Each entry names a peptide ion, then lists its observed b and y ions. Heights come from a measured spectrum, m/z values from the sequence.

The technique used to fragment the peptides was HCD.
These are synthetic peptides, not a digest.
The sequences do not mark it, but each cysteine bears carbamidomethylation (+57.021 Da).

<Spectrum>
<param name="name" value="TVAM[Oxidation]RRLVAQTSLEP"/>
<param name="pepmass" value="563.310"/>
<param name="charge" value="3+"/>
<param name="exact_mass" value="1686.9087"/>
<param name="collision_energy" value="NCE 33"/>
<mz_values>116.071 201.123 245.113 272.160 472.279 507.797 571.827 622.351 665.867 722.409 786.930</mz_values>
<intensity_values>100 3 1 1 1 4 6 6 40 40 98</intensity_values>
<ion>"y1" "b2" "y2" "b3" "b8^2" "b9^2" "b10^2" "b11^2" "b12^2" "b13^2" "b14^2"</ion>
</Spectrum>

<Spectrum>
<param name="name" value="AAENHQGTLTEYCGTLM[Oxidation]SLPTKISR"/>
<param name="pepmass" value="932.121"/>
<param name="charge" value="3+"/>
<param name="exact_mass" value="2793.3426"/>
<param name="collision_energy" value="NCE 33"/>
<mz_values>175.119 262.151 351.219 512.246 523.226 524.795 651.284 658.299 701.430 738.315 809.354 814.515 901.547 922.438 1023.485 1048.582 1152.528 1161.666 1315.591 1475.622</mz_values>
<intensity_values>12 14 17 8 17 13 15 13 100 8 15 12 48 14 12 23 28 15 18 9</intensity_values>
<ion>"y1" "y2" "y6^2" "b10^2" "b5" "y9^2" "b6" "b12^2" "y6" "b13^2" "b8" "y7" "y8" "b9" "b10" "y9" "b11" "y10" "b12" "b13"</ion>
</Spectrum>

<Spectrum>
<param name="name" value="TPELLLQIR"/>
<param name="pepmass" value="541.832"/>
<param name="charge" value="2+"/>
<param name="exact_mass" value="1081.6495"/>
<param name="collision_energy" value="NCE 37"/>
<mz_values>175.119 199.108 288.203 328.150 416.262 491.308 529.346 642.430 755.514 884.556 981.609</mz_values>
<intensity_values>100 81 15 39 27 36 78 99 96 96 16</intensity_values>
<ion>"y1" "b2" "y2" "b3" "y3" "y8^2" "y4" "y5" "y6" "y7" "y8"</ion>
</Spectrum>

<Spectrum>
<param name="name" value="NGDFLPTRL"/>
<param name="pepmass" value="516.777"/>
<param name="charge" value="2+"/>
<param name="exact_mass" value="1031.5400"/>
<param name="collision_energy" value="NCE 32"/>
<mz_values>132.102 172.072 243.655 287.099 288.203 300.197 389.251 434.167 486.303 547.251 599.388 746.456 861.483 918.504</mz_values>
<intensity_values>1 20 2 23 1 1 2 6 100 1 25 30 10 7</intensity_values>
<ion>"y1" "b2" "y4^2" "b3" "y2" "y5^2" "y3" "b4" "y4" "b5" "y5" "y6" "y7" "y8"</ion>
</Spectrum>

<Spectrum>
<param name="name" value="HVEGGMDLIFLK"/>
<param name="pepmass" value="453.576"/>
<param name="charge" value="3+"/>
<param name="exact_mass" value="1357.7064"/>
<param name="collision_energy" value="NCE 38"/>
<mz_values>147.113 237.135 260.197 366.177 407.265 423.199 480.220 520.349 611.261 633.433 726.288 748.460 839.372</mz_values>
<intensity_values>79 86 67 13 69 13 100 48 21 12 51 17 6</intensity_values>
<ion>"y1" "b2" "y2" "b3" "y3" "b4" "b5" "y4" "b6" "y5" "b7" "y6" "b8"</ion>
</Spectrum>

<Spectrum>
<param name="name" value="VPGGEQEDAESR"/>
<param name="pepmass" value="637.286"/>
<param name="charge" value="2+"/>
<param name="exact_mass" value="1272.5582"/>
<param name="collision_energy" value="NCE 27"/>
<mz_values>175.119 197.128 254.150 262.151 311.171 391.194 417.683 440.214 462.231 510.715 539.226 568.273 577.258 587.752 697.315 706.300 812.342 834.359 883.379 963.401 1012.422 1020.423 1077.444 1099.454 1174.497</mz_values>
<intensity_values>1 3 1 6 1 1 1 1 4 1 1 1 2 100 1 3 1 3 1 1 2 2 10 1 2</intensity_values>
<ion>"y1" "b2" "b3" "y2" "b4" "y3" "y7^2" "b5" "y4" "y9^2" "y10^2" "b6" "y5" "y11^2" "b7" "y6" "b8" "y7" "b9" "y8" "b10" "y9" "y10" "b11" "y11"</ion>
</Spectrum>

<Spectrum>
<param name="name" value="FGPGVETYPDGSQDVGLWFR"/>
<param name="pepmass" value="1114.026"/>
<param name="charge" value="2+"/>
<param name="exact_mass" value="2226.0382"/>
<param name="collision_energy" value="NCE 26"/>
<mz_values>175.119 322.187 359.171 458.240 508.267 587.282 678.372 688.330 688.833 770.365 777.441 851.393 892.468 948.446 1011.981 1020.526 1040.492 1063.473 1107.558 1164.580 1279.607 1376.659 1539.723 1549.681 1640.770 1769.813</mz_values>
<intensity_values>5 7 4 19 9 14 9 9 3 1 11 45 4 3 57 1 10 9 4 23 8 100 10 1 8 6</intensity_values>
<ion>"y1" "y2" "b4" "b5" "y3" "b6" "y5" "b7" "y12^2" "y13^2" "y6" "b8" "y7" "b9" "y18^2" "y8" "y19^2" "b10" "y9" "y10" "y11" "y12" "y13" "b15" "y14" "y15"</ion>
</Spectrum>

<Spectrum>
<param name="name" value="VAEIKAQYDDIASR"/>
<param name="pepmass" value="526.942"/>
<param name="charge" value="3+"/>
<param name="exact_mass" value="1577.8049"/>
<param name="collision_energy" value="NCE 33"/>
<mz_values>171.113 175.119 333.188 446.272 561.299 583.794 640.336 659.338 704.857 740.376 839.389 967.448 1038.485</mz_values>
<intensity_values>75 56 33 26 35 66 56 67 37 100 37 38 49</intensity_values>
<ion>"b2" "y1" "y3" "y4" "y5" "y10^2" "y11^2" "b12^2" "y12^2" "y13^2" "y7" "y8" "y9"</ion>
</Spectrum>